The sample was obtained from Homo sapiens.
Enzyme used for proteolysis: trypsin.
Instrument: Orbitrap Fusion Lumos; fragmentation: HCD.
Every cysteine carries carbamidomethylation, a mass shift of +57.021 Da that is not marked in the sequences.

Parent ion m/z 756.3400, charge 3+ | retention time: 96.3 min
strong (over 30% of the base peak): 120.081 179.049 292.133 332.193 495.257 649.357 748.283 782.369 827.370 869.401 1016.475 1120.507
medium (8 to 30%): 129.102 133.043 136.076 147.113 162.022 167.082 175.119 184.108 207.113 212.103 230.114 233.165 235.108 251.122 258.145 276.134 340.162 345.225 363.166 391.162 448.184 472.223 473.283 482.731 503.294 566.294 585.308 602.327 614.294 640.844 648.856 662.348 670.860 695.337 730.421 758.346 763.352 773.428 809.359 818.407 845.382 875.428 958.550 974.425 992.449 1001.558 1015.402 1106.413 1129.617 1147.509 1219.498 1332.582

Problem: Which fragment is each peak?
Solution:
| m/z | ion |
|---|---|
| 147.113 | y1 |
| 332.193 | y3 |
| 495.257 | y4 |
| 566.294 | y5 |
| 695.337 | y6 |
| 782.369 | y7 |
| 869.401 | y8 |
| 1016.475 | y9 |
| 1147.509 | y10 |
| 827.370 | y15 2+ |
| 614.294 | b5 |
| 758.346 | b7 |
| 845.382 | b8 |
| 992.449 | b9 |
| 1120.507 | b10 |
| 129.102 | y1-H2O |
| 258.145 | y2-NH3 |
| 233.165 | a2 |
| 363.166 | internal-SFQ |
| 120.081 | imm F |
| 136.076 | imm Y |

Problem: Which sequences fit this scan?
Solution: LFSHEGSSFQMFSSEAYGQK
Confidence: high, 99%
Other possibilities: nothing close